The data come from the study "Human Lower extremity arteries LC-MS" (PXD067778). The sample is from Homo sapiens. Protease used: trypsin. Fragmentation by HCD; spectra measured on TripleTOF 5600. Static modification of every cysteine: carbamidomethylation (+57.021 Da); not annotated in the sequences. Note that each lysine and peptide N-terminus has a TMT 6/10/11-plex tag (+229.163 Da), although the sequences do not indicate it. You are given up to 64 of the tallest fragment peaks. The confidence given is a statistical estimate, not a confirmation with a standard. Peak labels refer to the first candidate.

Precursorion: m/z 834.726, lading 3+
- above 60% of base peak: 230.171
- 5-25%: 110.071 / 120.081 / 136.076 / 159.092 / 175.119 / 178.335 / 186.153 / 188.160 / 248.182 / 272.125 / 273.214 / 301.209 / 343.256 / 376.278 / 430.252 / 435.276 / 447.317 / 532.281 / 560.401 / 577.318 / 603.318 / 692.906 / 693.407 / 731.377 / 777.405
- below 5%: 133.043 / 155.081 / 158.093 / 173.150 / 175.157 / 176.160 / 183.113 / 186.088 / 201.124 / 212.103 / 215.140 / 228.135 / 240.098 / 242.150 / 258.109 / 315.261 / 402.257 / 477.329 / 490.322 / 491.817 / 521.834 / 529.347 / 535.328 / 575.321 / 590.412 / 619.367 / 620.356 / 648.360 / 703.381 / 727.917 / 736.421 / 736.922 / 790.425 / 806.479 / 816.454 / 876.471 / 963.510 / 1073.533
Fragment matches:
301.209 b1 +A
532.281 b3 +AC
603.318 b4 +A
731.377 b5 +Q
1073.533 b8 +LND
228.135 y2-18
273.214 a1
575.321 a4
703.381 a5
120.081 F immonium
133.043 C(cam) immonium
136.076 Y immonium
230.171 tag ion
Proposed sequence: AACAQLNDFLQEYGTQGCQV (confidence 90%)
Formula: C103[13C]4H165N28[15N]O36S2
Explained intensity: 38%
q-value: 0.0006